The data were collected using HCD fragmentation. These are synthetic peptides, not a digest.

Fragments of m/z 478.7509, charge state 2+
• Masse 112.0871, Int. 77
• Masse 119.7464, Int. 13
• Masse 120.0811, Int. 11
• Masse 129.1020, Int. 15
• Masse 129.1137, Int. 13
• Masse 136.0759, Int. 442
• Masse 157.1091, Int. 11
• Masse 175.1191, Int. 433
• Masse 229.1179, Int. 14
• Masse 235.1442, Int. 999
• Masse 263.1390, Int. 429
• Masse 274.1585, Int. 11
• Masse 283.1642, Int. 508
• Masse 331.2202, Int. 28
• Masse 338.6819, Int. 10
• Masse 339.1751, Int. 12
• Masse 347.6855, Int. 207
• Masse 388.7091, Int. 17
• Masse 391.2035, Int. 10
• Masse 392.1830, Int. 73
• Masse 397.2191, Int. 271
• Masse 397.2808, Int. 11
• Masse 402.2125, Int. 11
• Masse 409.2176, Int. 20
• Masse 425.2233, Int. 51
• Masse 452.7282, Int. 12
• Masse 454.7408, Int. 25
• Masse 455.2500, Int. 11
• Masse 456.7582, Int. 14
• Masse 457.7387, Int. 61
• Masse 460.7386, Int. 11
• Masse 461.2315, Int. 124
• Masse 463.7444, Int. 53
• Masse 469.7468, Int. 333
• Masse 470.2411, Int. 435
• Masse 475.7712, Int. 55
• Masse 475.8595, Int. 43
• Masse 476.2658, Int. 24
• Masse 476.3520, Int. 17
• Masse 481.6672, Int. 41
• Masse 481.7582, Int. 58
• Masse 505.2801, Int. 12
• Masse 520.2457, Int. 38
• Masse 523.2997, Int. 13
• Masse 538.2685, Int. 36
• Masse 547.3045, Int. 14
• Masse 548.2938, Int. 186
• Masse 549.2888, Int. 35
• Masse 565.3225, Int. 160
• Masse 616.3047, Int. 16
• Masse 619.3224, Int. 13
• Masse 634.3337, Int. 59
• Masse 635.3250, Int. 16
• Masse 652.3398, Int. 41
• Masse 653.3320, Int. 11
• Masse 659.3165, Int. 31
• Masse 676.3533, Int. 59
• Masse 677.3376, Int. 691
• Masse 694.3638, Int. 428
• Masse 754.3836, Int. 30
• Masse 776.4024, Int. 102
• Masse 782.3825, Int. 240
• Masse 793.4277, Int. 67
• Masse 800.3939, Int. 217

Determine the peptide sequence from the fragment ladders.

The 2+ precursor at m/z 478.7509 corresponds to a neutral mass of 955.487 Da.

The y-ion series, read from the C-terminus, with a start of 19.018 (water plus a proton):
y1 175.1191: +156.1013 = R
y2 331.2202: +156.1011 = R
y4 565.3225: +234.1023 = a gap (could be A + Y, or F + S, or H + P, in either order)
y5 694.3638: +129.0413 = E
y6 793.4277: +99.0639 = V
Step from the final y ion to the whole peptide (MH+): 163.07 = Y

The b-ion series, read from the N-terminus, with a start of 1.007 (one proton):
b2 263.1390: +262.1317 = a gap (could be V + Y, in either order)
b3 392.1830: +129.0440 = E
b ion 782.3825: +390.1995 = a gap of unknown composition
From the end of the b ladder to the whole peptide (MH+, less water): 156.10 = R

What the steps support is YVE{234.1023}RR; they leave the rest open.

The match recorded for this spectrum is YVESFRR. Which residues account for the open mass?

234.1023: SF, 234.100 by calculation
Calculated mass 955.488 Da; observed 955.487 Da.

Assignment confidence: 95%
Peaks accounted for: 235.1442: a2, 677.3376: y5-NH3, 283.1642: y4++, 136.0759: imm(Y), 470.2411: parent-NH3++, 175.1191: y1, 263.1390: b2, 694.3638: y5, 469.7468: parent-H2O++, 397.2191: y6++, 782.3825: b6, 347.6855: y5++, 548.2938: y4-NH3, 565.3225: y4, 776.4024: y6-NH3, 112.0871: imm(R-NH3), 392.1830: b3, 793.4277: y6, 676.3533: y5-H2O, 754.3836: a6, 331.2202: y2, 388.7091: y6-NH3++, 229.1179: internal VE, 129.1137: imm(R), 339.1751: y5-NH3++, 274.1585: y4-H2O++, 120.0811: imm(F), 157.1091: y1-H2O, 338.6819: y5-H2O++